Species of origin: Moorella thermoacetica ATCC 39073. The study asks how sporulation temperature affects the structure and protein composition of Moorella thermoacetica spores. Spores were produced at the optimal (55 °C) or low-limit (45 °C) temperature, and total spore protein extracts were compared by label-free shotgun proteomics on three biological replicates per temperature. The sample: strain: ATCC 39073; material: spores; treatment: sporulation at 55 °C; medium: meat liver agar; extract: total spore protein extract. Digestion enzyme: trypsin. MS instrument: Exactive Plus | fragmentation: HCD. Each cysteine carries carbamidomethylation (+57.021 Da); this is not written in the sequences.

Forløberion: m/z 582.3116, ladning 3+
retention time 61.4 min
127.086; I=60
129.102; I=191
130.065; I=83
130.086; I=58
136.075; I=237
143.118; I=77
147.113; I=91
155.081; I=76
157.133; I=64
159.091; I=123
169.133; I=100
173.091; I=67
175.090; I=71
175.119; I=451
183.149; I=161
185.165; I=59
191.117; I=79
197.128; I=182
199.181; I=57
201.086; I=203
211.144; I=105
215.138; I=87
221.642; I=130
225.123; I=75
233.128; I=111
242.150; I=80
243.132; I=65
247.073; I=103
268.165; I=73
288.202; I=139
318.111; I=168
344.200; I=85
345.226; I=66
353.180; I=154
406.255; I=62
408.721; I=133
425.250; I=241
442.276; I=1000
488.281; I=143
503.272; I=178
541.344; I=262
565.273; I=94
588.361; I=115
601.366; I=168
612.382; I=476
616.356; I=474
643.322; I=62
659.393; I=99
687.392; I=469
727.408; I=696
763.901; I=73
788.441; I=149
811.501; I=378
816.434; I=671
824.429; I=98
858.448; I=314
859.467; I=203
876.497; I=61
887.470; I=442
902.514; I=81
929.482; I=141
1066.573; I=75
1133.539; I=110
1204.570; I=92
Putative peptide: RFAAGLAEAMDAVPGIR
Probability correct: 99%
Modified residues: none; Error: +2.3 ppm; Intensity explained: 71%; Backbone bonds with an ion: 12 of 16; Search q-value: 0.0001; Protein: Xylose isomerase (Moth_2026, Q2RGW7); Protein positions: 169-185; Stretches of unproven order: R1-G5
Fragment ions:
- 127.086: int PG-CO
- 155.081: int PG
- 169.133: int VP-CO
- 173.091: int AE-CO
- 175.119: y1+
- 197.128: int VP
- 201.086: int AE
- 221.642: y4++
- 242.150: int AGL
- 243.132: b5-H2O++
- 247.073: int MD
- 268.165: int AVP
- 288.202: y2+
- 318.111: int AMD
- 344.200: b7++
- 345.226: y3+
- 408.721: b8++
- 425.250: y4-NH3+
- 442.276: y4+
- 503.272: b5+
- 541.344: y5+
- 588.361: a6+
- 612.382: y6+
- 616.356: b6+
- 643.322: b13-H2O++
- 659.393: a7+
- 687.392: b7+
- 727.408: y7+
- 788.441: a8+
- 816.434: b8+
- 858.448: y8+
- 887.470: b9+
- 929.482: y9+
- 1133.539: b11+
- 1204.570: b12+